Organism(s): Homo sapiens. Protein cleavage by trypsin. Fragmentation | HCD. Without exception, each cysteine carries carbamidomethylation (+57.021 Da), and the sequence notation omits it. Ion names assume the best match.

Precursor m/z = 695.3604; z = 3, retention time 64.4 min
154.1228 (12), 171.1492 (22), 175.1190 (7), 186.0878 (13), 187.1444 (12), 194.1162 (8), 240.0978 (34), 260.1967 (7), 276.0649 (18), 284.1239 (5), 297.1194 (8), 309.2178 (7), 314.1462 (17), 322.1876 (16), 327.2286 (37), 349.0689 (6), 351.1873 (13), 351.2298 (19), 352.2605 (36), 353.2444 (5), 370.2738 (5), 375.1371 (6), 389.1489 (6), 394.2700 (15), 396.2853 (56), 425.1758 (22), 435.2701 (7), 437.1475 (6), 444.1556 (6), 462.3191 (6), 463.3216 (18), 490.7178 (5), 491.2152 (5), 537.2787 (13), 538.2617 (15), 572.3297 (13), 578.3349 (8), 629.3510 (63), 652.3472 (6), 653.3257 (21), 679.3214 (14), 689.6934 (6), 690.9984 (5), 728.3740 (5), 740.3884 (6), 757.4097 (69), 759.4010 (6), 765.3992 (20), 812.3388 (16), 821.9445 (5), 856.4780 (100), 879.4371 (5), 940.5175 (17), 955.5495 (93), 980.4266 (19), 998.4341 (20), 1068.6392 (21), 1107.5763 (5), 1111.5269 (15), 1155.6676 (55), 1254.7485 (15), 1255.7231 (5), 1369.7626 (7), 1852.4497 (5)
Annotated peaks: 175.12 -> y1 +R, 322.19 -> y2 +F, 435.27 -> y3 +I, 572.33 -> y4 +H, 629.35 -> y5 +G, 757.41 -> y6 +Q, 856.48 -> y7 +V, 955.55 -> y8 +V, 1068.64 -> y9 +I, 1155.67 -> y10 +S, 578.33 -> y10++, 1369.76 -> y12 +DV, 765.40 -> y13++ +C, 821.94 -> y14++ +L, 314.15 -> b3 +QQG, 740.39 -> y6-NH3, 240.10 -> b2-NH3, 297.12 -> b3-NH3, 425.18 -> b4-NH3, 537.28 -> b5-H2O, 538.26 -> b5-NH3, 812.34 -> b7-H2O, 998.43 -> b9-H2O, 1111.53 -> b10-H2O, 689.69 -> p-NH3+++, 186.09 -> int(QG), 276.06 -> int(CD), 389.15 -> int(LCD)
Ranking: {"QQGQLCDVSIVVQGHIFR": "firm"}
Monoisotopic mass: 2083.0633 Da | Precursor error: -1.9 ppm | Intensity explained: 61% | Backbone bonds with an ion: 14 of 17 | Protein match: Zinc finger and BTB domain-containing protein 43 (ZBTB43, O43298) | Location: 28-45 | Protein's organism: Homo sapiens | Measured neutral mass: 2083.059 Da